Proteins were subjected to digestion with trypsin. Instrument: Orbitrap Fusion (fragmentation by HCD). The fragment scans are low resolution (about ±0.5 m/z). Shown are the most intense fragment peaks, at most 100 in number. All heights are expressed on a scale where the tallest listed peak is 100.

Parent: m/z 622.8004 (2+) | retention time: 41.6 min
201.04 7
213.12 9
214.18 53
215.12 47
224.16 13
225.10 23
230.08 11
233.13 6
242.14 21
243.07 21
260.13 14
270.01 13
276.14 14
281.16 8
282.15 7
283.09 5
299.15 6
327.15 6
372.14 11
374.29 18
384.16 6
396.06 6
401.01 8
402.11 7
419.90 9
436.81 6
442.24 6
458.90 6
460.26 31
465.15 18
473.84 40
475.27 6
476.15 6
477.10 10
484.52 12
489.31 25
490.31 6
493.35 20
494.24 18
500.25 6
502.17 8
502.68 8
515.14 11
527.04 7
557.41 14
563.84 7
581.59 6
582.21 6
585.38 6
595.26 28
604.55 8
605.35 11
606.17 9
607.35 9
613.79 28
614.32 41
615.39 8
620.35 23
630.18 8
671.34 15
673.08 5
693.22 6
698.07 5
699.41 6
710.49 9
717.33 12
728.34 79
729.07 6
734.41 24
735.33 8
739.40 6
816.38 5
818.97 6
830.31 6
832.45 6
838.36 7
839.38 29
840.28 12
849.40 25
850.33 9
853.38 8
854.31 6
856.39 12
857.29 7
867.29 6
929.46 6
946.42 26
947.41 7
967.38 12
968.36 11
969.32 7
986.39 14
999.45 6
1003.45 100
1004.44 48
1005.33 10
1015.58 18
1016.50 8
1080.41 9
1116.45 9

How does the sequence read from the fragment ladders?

Precursor: m/z 622.8004; charge: 2+; neutral mass: 1243.586 Da.

y series, read from the C-terminus, starting from water plus a proton (19.018):
y2 260.13: +241.11 = tentatively K/Q + L/I, order unknown
y3 374.29: +114.16 = N
y4 489.31: +115.02 = D
y5 620.35: +131.04 = M
y6 734.41: +114.06 = N
y7 849.40: +114.99 = D
y8 946.42: +97.02 = P
y9 1003.45: +57.03 = G
y10 1116.45: +113.00 = L/I
What is left from the last y ion to MH+: 128.14 = K/Q

From the N-terminus, the b series, with one proton (1.007) as its origin:
b2 242.14: +241.13 = tentatively K/Q + L/I, order unknown
b3 299.15: +57.01 = G

That gives (K/Q)LGPDNMDN[241.11 Da]; these steps do not settle the rest. Each L may be isoleucine.

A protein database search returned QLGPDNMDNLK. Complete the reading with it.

241.11 Da is LK, whose residues add up to 241.179.
Whole peptide: calculated 1243.587 Da, measured 1243.586.

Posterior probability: 0.99
Fragment annotation: 260.13 is y2, 374.29 is y3, 489.31 is y4, 620.35 is y5, 734.41 is y6, 849.40 is y7, 946.42 is y8, 473.84 is y8^2, 1003.45 is y9, 1116.45 is y10, 242.14 is b2, 299.15 is b3, 717.33 is y6-NH3, 832.45 is y7-NH3, 929.46 is y8-NH3, 224.16 is b2-H2O, 225.10 is b2-NH3, 281.16 is b3-H2O, 607.35 is b6-H2O, 739.40 is b7-NH3, 853.38 is b8-H2O, 967.38 is b9-H2O, 214.18 is a2, 493.35 is b5-H2O or y9-H2O^2, 613.79 is precursor-H2O^2, 490.31 is y4+i, 735.33 is y6+i, 850.33 is y7+i, 947.41 is y8+i, 1004.44 is y9+i